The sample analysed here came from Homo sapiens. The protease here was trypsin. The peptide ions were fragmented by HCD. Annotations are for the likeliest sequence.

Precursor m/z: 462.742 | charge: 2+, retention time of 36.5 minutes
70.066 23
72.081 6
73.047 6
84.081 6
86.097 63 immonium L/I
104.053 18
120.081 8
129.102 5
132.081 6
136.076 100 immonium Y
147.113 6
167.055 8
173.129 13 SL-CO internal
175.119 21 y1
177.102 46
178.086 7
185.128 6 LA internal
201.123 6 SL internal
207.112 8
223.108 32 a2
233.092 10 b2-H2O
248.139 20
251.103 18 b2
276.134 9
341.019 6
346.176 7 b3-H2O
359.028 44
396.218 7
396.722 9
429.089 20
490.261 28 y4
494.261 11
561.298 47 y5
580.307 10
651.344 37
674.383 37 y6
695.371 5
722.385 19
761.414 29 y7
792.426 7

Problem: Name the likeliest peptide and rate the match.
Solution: YSLASLDR
ID confidence: 0.99

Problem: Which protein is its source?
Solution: RNA exonuclease 1 homolog (REXO1, Q8N1G1), residues 180 to 187.

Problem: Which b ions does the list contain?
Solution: b2.

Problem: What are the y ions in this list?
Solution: y1, y4, y5, y6 and y7.

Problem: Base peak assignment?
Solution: m/z 136.076 represents immonium Y, namely the immonium ion of tyrosine.